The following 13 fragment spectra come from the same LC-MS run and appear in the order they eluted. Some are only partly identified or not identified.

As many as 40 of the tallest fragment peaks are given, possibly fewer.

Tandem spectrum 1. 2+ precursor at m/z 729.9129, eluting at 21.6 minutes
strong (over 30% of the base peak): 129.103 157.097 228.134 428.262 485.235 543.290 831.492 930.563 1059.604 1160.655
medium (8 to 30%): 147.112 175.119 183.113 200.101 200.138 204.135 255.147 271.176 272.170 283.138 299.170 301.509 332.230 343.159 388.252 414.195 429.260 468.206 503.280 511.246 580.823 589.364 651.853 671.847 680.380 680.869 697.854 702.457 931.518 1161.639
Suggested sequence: VGAATEVELKEK[Carbamidomethyl]K
Estimated confidence: moderate
Not ruled out: n/a
Assigned peaks: 129.103 a2, 147.112 y1, 157.097 b2, 200.101 internal GAA, 200.138 a3, 228.134 b3, 271.176 a4, 299.170 b4, 332.230 y2, 511.246 b6-18, 580.823 y9^2, 589.364 y4, 680.380 y12^2, 702.457 y5, 831.492 y6, 930.563 y7, 1059.604 y8, 1160.655 y9

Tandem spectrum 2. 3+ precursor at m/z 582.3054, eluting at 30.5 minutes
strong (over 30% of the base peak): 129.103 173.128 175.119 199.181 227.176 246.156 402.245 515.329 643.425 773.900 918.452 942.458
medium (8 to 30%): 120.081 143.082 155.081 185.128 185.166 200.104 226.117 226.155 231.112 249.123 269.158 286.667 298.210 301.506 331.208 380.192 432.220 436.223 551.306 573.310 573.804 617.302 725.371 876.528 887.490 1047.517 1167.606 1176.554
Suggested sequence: LLAAAQEEAESKAADAR selected as M+1
Estimated confidence: very high
Not ruled out: n/a
Chemical formula: C72H122N22O28
Matched intensity: 33%
Protein match: Peptide chain release factor 1 (prfA, A0ABY6ICG0)
Taxon: Streptomyces peucetius
Assigned peaks: 175.119 y1, 199.181 a2, 227.176 b2, 246.156 y2, 298.210 b3, 432.220 y4, 918.452 y9, 1047.517 y10, 1176.554 y11

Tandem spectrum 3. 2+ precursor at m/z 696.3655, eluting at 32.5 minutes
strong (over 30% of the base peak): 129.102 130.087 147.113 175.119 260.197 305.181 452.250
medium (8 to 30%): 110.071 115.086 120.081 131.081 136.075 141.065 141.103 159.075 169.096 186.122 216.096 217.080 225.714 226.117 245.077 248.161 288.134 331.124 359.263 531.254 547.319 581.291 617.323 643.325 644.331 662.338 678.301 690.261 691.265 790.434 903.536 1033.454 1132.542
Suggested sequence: ASTNDLKN[Deamidated]GMVLK
Estimated confidence: very high
Not ruled out: n/a
Chemical formula: C58H102N16O21S
Matched intensity: 49%
Protein match: Elongation factor P (efp, A0ABY6I264)
Taxon: Streptomyces peucetius
Assigned peaks: 129.102 y1-18, 130.087 y1-17, 131.081 a2, 141.065 b2-18, 147.113 y1, 159.075 b2, 260.197 y2, 288.134 internal GMV, 331.124 internal TND, 359.263 y3, 547.319 y5, 617.323 y11^2, 662.338 y6, 790.434 y7, 903.536 y8, 1033.454 b10, 1132.542 b11

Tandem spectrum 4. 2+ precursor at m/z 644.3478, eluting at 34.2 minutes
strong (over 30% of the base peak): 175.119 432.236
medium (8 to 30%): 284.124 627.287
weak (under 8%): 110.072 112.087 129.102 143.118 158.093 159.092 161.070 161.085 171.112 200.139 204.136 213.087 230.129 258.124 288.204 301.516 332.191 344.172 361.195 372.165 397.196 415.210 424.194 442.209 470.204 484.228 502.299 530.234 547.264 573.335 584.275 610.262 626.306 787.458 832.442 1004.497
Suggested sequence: LGLGDGTTAGIQGK
Estimated confidence: high
Not ruled out: n/a
Chemical formula: C54H94N16O20
Matched intensity: 9%
Termini: one end was not made by the enzyme
Assigned peaks: 129.102 y1-18, 143.118 a2, 171.112 b2, 204.136 y2, 332.191 y3, 502.299 y5, 573.335 y6, 832.442 y9, 1004.497 y11

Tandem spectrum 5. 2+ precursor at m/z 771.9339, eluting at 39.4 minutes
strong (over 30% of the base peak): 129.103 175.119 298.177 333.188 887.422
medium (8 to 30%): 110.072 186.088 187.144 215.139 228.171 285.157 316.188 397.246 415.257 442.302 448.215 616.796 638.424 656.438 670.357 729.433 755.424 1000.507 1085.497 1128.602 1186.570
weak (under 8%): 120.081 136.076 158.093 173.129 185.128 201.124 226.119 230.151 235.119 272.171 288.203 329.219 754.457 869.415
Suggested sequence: TLTVKIPAGVDN[Deamidated]GTR
Estimated confidence: very high
Not ruled out: n/a
Chemical formula: C66H115N19O23
Matched intensity: 70%
Protein match: Chaperone protein DnaJ (dnaJ, A0ABY6I510)
Taxon: Streptomyces peucetius
Assigned peaks: 158.093 y1-17, 173.129 internal TV-28, 175.119 y1, 187.144 a2, 201.124 internal TV, 215.139 b2, 226.119 internal PAG, 228.171 internal VK, 298.177 b3-18, 316.188 b3, 329.219 internal TVK, 333.188 y3, 397.246 b4-18, 415.257 b4, 442.302 internal LTVK, 448.215 y4, 638.424 b6-18, 656.438 b6, 869.415 y9-18, 887.422 y9, 1000.507 y10, 1128.602 y11

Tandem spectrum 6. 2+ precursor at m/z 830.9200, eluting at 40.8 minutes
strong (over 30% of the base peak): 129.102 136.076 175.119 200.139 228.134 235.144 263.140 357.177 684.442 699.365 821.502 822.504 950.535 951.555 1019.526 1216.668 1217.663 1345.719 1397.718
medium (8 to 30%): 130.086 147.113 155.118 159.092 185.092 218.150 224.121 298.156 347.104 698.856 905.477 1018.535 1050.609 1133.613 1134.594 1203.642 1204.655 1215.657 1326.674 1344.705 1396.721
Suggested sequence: YVADC[Carbamidomethyl]VEHPSVLLR selected as M+3
Estimated confidence: moderate
Not ruled out: n/a
Assigned peaks: 136.076 Imm-Y, 175.119 y1, 235.144 a2, 263.140 b2, 347.104 internal ADC[Carbamidomethyl], 684.442 y6, 821.502 y7, 822.504 y7 isotope

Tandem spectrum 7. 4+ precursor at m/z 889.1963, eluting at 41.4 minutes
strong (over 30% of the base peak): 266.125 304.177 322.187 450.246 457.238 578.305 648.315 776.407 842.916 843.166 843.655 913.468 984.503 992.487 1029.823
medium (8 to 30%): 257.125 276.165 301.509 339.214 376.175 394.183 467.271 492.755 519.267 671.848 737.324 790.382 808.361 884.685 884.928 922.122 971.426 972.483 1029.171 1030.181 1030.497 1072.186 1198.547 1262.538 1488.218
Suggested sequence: AIHQQPDGSYVLSVDRIDTDGTTVAHKEIAC[Carbamidomethyl]R selected as M+1
Estimated confidence: high
Not ruled out: n/a
Chemical formula: C150H242N46O52S
Matched intensity: 70%
Assigned peaks: 257.125 internal QQ, 266.125 internal HQ, 304.177 b3-18, 322.187 b3, 394.183 internal HQQ, 450.246 b4, 457.238 y7^2, 492.755 y8^2, 519.267 y4, 578.305 b5, 648.315 y5, 671.848 y12^2, 776.407 y6, 790.382 b7, 842.916 y30^4, 843.166 y30^4 isotope, 884.685 prec-17^4, 884.928 y16-18^2, 913.468 y7, 984.503 y8, 992.487 y27^3, 1488.218 y27^2

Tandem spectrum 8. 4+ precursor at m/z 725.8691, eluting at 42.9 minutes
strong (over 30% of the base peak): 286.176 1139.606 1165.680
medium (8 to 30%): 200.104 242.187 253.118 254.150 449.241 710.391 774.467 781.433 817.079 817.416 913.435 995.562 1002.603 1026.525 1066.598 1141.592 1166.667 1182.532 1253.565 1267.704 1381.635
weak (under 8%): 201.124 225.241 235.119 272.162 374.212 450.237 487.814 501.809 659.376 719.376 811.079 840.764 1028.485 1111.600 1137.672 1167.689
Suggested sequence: EDVERGQVIIKPGSVTPHTEFEAQAY
Estimated confidence: high
Not ruled out: n/a
Chemical formula: C128H198N34O43
Matched intensity: 27%
Protein match: Elongation factor Tu (tuf, A0ABY6ICY7)
Taxon: Streptomyces peucetius
Termini: one end was not made by the enzyme
Assigned peaks: 253.118 y2, 817.079 b22^3, 817.416 b22^3 isotope, 840.764 b23^3, 913.435 b8, 1026.525 b9, 1139.606 b10, 1267.704 b11

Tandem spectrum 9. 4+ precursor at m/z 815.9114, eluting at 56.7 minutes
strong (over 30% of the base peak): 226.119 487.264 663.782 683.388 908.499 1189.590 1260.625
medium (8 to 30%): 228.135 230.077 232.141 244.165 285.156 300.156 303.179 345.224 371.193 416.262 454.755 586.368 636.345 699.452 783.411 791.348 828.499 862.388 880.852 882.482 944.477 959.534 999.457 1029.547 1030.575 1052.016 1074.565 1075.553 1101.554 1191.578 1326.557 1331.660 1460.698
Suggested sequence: DNASTVKVEIN[Deamidated]MPAEHPLSSVMPQPVPGWK selected as M+1
Estimated confidence: low
Not ruled out: DNASTVKVEINMPAEHPLSSVMPQPVPGWK selected as M+2, very low
Either deamidation, or the instrument picked a heavier isotope.
Assigned peaks, assuming the first: 230.077 b2, 285.156 y5-17^2, 454.755 y8^2, 487.264 y4, 683.388 y6, 908.499 y8, 944.477 b9

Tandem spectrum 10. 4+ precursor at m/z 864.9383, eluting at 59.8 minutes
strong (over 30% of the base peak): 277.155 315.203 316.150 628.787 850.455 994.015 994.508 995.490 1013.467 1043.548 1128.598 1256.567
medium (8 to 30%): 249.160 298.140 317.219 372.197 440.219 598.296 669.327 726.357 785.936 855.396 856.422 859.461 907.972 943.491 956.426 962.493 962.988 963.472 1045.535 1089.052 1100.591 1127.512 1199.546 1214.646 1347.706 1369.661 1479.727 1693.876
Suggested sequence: RTNPEAGETGWGLVTADEPMRPGTTLESLAGLK selected as M+2
Estimated confidence: very high
Not ruled out: n/a
Chemical formula: C148H240N42O51S
Matched intensity: 59%
Assigned peaks: 298.140 internal PEA, 317.219 y3, 372.197 b3, 598.296 b5, 628.787 b12^2, 669.327 b6, 726.357 b7, 785.936 y15^2, 850.455 y16^2, 855.396 b8, 907.972 y17^2, 943.491 y18^2, 994.015 y19^2, 994.508 y19^2 isotope, 1013.467 b10, 1043.548 y20^2, 1128.598 y22^2, 1199.546 b11, 1256.567 b12, 1369.661 b13

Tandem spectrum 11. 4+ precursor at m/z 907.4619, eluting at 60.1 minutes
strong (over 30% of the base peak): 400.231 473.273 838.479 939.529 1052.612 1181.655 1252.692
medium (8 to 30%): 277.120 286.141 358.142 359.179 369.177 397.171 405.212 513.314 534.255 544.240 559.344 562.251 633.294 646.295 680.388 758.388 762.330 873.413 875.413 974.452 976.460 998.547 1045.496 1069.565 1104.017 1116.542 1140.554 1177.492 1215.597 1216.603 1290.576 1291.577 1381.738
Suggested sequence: DKGVIKVGSDIAYAPMEFMDESNKPAGVDIDIAK selected as M+3
Estimated confidence: low
Not ruled out: n/a
Assigned peaks: 559.344 y5, 998.547 y10, 1104.017 y20^2, 1140.554 b21-17^2

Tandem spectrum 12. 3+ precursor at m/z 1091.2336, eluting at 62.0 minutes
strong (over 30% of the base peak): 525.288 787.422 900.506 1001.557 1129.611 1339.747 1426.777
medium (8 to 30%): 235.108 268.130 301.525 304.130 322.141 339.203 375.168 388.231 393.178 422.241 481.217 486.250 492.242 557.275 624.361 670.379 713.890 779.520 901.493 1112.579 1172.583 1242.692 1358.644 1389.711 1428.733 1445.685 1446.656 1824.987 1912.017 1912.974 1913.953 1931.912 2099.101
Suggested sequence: SFSAVSITGNHAWSPTSLSPLQTLYVHGGVR selected as M+2
Estimated confidence: very high
Not ruled out: n/a
Chemical formula: C147H225N41O44
Matched intensity: 80%
Protein match: alanine--glyoxylate transaminase (OGH68_30780, A0ABY6IHV4)
Taxon: Streptomyces peucetius
Assigned peaks: 235.108 b2, 304.130 b3-18, 322.141 b3, 339.203 internal PLQ, 375.168 b4-18, 388.231 y4, 393.178 b4, 492.242 b5, 525.288 y5, 624.361 y6, 670.379 y12^2, 713.890 y13^2, 787.422 y7, 900.506 y8, 1001.557 y9, 1112.579 y10-17, 1129.611 y10, 1172.583 b12, 1242.692 y11, 1339.747 y12, 1358.644 b13, 1389.711 y26^2, 1426.777 y13, 1445.685 b14, 1824.987 y17, 1912.017 y18

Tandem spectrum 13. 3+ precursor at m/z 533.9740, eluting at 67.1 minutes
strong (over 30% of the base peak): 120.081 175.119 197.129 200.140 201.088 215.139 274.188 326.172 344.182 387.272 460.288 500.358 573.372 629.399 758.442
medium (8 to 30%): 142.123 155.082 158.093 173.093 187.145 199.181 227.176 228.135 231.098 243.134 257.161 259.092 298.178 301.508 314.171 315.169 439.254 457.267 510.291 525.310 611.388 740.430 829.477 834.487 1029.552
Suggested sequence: LTEILAEAEELLVR selected as M+1
Estimated confidence: very high
Not ruled out: n/a
Chemical formula: C71H123N17O24
Matched intensity: 74%
Assigned peaks: 158.093 y1-17, 173.093 internal AE-28, 175.119 y1, 187.145 a2, 197.129 b2-18, 199.181 internal IL-28, 201.088 internal AE, 215.139 b2, 227.176 internal IL, 231.098 internal TE, 243.134 internal EI, 257.161 y2-17, 259.092 internal EE, 274.188 y2, 314.171 internal LAE, 326.172 b3-18, 344.182 b3, 387.272 y3, 439.254 b4-18, 457.267 b4, 500.358 y4, 611.388 y5-18, 629.399 y5, 740.430 y6-18, 758.442 y6, 829.477 y7, 1029.552 y9

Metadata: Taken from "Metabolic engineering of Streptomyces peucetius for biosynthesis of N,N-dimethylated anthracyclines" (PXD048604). Organism(s): Streptomyces peucetius subsp. caesius. Protease for the digest: trypsin. The peptide ions were fragmented by HCD; the mass spectrometer was Q Exactive HF.